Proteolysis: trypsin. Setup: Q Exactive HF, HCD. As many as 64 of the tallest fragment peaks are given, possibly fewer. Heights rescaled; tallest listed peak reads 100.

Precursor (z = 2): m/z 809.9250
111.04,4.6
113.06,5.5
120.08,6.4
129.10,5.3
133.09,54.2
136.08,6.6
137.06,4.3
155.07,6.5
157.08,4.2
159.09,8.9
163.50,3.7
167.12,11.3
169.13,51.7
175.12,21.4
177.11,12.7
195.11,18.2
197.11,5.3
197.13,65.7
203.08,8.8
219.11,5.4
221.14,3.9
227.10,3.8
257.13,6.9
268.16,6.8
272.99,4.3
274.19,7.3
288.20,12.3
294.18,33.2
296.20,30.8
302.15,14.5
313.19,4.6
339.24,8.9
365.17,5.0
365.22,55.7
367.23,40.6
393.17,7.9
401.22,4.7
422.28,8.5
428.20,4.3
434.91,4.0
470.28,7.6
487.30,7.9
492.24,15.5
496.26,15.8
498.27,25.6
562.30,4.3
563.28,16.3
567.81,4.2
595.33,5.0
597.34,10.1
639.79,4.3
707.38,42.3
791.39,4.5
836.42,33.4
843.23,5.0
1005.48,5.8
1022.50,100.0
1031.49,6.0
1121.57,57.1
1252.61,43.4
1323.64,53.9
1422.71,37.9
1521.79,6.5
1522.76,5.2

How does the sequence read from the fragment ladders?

Precursor (2+) at m/z 809.9250: neutral mass 1617.835 Da.

The y series goes from the C-terminus, and its starting value is water plus a proton (19.018):
y1 175.12: +156.10 = R
y2 274.19: +99.07 = V
y4 487.30: +213.11 = possibly G + R, or N + V (order not shown)
y6 707.38: +220.08 = possibly G + Y (order not shown)
y7 836.42: +129.04 = E
y8 1022.50: +186.08 = W
y9 1121.57: +99.07 = V
y10 1252.61: +131.04 = M
y11 1323.64: +71.03 = A
y12 1422.71: +99.07 = V
y13 1521.79: +99.08 = V
Last y ion to MH+: 97.05 = P

b fragments, read from the N-terminus, starting with one proton (1.007):
b2 197.13: +196.12 = possibly P + V (order not shown)
b3 296.20: +99.07 = V
b4 367.23: +71.03 = A
b5 498.27: +131.04 = M
b6 597.34: +99.07 = V

That gives PVVAMVWE{220.08}{213.11}VR; these steps do not settle the rest.

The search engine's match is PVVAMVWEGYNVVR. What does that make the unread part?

220.08 = GY (calculated 220.085)
213.11 = NV (calculated 213.111)
Peptide mass: 1617.834 Da (calculated).

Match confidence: secure, 99%
Ions assigned: y8+ (1022.50); b2+ (197.13); y9+ (1121.57); y11+ (1323.64); a2+ (169.13); y10+ (1252.61); y6+ (707.38); b4+ (367.23); y12+ (1422.71); y7+ (836.42); b3+ (296.20); b5+ (498.27); y1+ (175.12); int VAM (302.15); b6+ (597.34); immonium W (159.09); a4+ (339.24); int AM (203.08); y4+ (487.30); a5+ (470.28); y2+ (274.19); immonium Y (136.08); y13+ (1521.79); int VVAM (401.22); int NVV (313.19)